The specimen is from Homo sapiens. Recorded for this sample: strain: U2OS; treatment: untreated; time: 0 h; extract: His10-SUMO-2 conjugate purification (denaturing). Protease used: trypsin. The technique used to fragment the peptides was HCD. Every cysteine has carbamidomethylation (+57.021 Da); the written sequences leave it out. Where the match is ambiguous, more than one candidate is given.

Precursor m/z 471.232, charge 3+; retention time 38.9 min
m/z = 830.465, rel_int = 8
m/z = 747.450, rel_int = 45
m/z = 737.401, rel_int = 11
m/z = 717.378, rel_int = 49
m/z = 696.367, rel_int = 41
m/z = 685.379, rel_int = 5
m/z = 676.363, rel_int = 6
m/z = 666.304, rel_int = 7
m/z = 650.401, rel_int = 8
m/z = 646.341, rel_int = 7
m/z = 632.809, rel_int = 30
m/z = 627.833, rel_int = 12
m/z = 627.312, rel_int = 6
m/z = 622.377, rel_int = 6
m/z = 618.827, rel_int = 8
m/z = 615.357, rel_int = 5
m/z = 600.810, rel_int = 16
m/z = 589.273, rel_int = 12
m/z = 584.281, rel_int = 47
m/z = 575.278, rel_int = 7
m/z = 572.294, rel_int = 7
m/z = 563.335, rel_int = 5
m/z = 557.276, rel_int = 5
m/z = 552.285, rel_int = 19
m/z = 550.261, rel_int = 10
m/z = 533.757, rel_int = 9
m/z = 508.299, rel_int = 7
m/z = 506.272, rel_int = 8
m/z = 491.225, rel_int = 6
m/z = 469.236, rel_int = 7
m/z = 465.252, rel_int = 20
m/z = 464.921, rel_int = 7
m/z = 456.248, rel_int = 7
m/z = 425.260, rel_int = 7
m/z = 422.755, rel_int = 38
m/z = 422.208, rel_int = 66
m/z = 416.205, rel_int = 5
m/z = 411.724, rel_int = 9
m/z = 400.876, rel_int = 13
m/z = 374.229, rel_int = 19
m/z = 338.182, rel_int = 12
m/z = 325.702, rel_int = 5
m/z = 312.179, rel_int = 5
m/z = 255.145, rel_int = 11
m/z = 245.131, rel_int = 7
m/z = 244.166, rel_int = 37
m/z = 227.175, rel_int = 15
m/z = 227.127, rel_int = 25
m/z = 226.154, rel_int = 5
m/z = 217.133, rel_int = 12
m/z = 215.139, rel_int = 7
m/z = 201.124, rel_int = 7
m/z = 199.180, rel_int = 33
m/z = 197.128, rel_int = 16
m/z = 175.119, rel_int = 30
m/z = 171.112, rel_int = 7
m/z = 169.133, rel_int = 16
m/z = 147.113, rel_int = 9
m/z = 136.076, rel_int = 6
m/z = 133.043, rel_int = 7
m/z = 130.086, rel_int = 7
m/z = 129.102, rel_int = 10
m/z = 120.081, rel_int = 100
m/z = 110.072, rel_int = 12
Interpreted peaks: 110.07: imm H, 120.08: imm F, 175.12: y1, 217.13: a2, 245.13: b2, 312.18: y2, 411.72: y6++, 422.21: y10+++, 425.26: y3, 469.24: y7++, 508.30: y4-CH4SO, 533.76: y8++, 552.29: y9-CH4SO++, 572.29: y4, 575.28: y9-H2O++, 584.28: y9++, 600.81: y10-CH4SO++, 632.81: y10++, 685.38: y5
Interpretation: FPTEDHLM[+15.9949]IHR (secure)
Modifications: oxidation on M8
Formula: C62H94N18O18S
Theoretical neutral mass: 1410.6714 Da
Intensity explained: 40%
Measured neutral mass: 1410.674 Da
Order not shown by the fragments: none